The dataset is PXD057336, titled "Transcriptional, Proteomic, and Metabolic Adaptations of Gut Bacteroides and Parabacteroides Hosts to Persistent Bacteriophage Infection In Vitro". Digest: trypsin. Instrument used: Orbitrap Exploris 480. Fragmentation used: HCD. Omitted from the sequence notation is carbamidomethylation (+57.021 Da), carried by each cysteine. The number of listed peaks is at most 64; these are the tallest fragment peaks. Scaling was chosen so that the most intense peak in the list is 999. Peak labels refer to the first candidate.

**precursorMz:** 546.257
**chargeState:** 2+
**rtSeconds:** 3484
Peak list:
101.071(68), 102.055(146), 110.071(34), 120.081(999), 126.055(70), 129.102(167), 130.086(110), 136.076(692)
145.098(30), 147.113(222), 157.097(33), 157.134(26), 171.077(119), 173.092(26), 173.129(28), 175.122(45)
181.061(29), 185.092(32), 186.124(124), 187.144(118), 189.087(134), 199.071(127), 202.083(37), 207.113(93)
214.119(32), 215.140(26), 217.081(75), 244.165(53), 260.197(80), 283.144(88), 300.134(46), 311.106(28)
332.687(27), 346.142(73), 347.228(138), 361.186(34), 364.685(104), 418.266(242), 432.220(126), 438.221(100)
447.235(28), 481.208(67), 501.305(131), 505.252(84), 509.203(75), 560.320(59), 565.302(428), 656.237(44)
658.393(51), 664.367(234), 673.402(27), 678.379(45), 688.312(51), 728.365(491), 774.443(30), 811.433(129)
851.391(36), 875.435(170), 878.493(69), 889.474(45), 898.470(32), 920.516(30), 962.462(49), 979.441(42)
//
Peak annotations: 147.113 is y1; 260.197 is y2; 347.228 is y3; 418.266 is y4; 565.302 is y5; 728.365 is y6; 364.685 is y6^2+; 875.435 is y7; 438.221 is y7^2+; 962.462 is y8; 217.081 is b2; 129.102 is y1-H2O; 130.086 is y1-NH3; 501.305 is y5-CH4SO; 664.367 is y6-CH4SO; 332.687 is y6-CH4SO^2+; 811.433 is y7-CH4SO; 898.470 is y8-CH4SO; 199.071 is b2-H2O; 346.142 is b3-H2O; 509.203 is b4-H2O; 656.237 is b5-H2O; 102.055 is a1; 189.087 is a2; 311.106 is int(YM[Oxidation]); 120.081 is imm F; 136.076 is imm Y
What it could be: {"ESFYM[Oxidation]ASLK": 0.99}
Elemental formula: C49H74N10O16S; Matched intensity: 73%; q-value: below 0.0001; Observed mass: 1090.499 Da; Order taken from the database: none
Probably mixed in: KLSDDEYQIIAGER [z=3] - 432.220 is y4; 658.393 is y6; 688.312 is b6; 979.441 is b8